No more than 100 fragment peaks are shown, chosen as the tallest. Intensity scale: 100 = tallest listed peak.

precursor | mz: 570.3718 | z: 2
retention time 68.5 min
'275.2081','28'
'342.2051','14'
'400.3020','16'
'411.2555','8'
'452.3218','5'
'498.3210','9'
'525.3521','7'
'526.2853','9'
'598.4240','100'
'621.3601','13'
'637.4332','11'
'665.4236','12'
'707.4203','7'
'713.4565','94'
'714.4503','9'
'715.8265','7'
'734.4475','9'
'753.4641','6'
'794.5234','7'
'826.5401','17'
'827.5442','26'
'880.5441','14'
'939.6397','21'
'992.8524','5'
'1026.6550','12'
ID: LSLIDPLLKK
ID confidence: 0.99
Not ruled out: nothing close
Molecular formula: C54H98N12O14; Calculated monoisotopic mass: 1138.7325 Da; Error: -3.1 ppm; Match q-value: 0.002; Protein: YaiO beta-barrel domain-containing protein (Fjoh_3923, A5FCY8); Species: Flavobacterium johnsoniae; Neutral mass: 1138.729 Da; Specificity: one end was not made by the enzyme; Stretches of unproven order: S2-L3, P6-L8
Peak labels: 275.2081 = y2; 598.4240 = y5; 713.4565 = y6; 826.5401 = y7; 1026.6550 = y9; 621.3601 = b6-18; 734.4475 = b7-18; 342.2051 = int. LID; 452.3218 = int. PLLK

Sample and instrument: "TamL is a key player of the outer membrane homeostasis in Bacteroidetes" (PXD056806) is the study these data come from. The sample analysed here came from Flavobacterium johnsoniae. Conditions of this sample: medium: CYE medium. Digested with trypsin. Instrument used: timsTOF Pro.